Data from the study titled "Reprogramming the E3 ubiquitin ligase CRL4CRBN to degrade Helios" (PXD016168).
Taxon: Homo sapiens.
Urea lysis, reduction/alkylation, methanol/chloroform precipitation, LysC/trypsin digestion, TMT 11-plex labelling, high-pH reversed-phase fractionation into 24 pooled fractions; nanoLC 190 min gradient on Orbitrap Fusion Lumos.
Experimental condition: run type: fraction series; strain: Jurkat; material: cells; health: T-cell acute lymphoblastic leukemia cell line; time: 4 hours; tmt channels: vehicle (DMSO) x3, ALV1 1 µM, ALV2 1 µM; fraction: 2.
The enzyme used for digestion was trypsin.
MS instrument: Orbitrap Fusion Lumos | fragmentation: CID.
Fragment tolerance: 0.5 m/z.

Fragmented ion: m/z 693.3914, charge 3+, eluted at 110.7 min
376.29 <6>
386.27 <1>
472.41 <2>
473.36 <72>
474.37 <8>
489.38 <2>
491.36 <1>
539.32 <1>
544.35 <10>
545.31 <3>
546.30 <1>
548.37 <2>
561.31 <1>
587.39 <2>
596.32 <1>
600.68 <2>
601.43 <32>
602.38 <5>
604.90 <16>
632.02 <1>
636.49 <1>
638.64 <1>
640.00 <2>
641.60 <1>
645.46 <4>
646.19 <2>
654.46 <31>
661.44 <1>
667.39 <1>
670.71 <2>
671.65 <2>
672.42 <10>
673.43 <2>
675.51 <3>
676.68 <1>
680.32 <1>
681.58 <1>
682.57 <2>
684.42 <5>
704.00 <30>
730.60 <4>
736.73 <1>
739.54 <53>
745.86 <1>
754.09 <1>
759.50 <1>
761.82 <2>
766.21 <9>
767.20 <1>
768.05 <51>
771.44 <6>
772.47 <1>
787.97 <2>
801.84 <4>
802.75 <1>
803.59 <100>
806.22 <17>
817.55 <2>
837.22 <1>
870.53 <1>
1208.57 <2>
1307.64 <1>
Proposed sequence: (tmt)-EM(ox)SSSTLNLVVAGAPK(tmt) (confidence 99%)
Molecular formula: C84[13C]8H158N20[15N]2O29S; Theoretical neutral mass: 2077.1495 Da; Explained intensity: 83%; Backbone bonds with an ion: 7 of 15; Species: Homo sapiens; Measured neutral mass: 2077.152 Da; Residues the ladder does not order: E1-L9
Ions assigned:
376.29 <6> (y1)
386.27 <1> (?)
472.41 <2> (?)
473.36 <72> (y2)
474.37 <8> (y2 isotope)
489.38 <2> (?)
491.36 <1> (?)
539.32 <1> (?)
544.35 <10> (y3)
545.31 <3> (y3 isotope)
546.30 <1> (?)
548.37 <2> (?)
561.31 <1> (?)
587.39 <2> (?)
596.32 <1> (?)
600.68 <2> (?)
601.43 <32> (y4)
602.38 <5> (y4 isotope)
604.90 <16> (b9^2+)
632.02 <1> (?)
636.49 <1> (?)
638.64 <1> (?)
640.00 <2> (?)
641.60 <1> (?)
645.46 <4> (b10-H2O^2+)
646.19 <2> (?)
654.46 <31> (b10^2+ or y5-H2O)
661.44 <1> (?)
667.39 <1> (?)
670.71 <2> (?)
671.65 <2> (?)
672.42 <10> (y5)
673.43 <2> (y5 isotope)
675.51 <3> (?)
676.68 <1> (?)
680.32 <1> (?)
681.58 <1> (?)
682.57 <2> (?)
684.42 <5> (?)
704.00 <30> (b11^2+)
730.60 <4> (b12-H2O^2+)
736.73 <1> (?)
739.54 <53> (b12^2+)
745.86 <1> (?)
754.09 <1> (?)
759.50 <1> (?)
761.82 <2> (?)
766.21 <9> (?)
767.20 <1> (?)
768.05 <51> (b13^2+)
771.44 <6> (y6)
772.47 <1> (y6 isotope)
787.97 <2> (?)
801.84 <4> (?)
802.75 <1> (?)
803.59 <100> (b14^2+)
806.22 <17> (?)
817.55 <2> (?)
837.22 <1> (?)
870.53 <1> (?)
1208.57 <2> (?)
1307.64 <1> (?)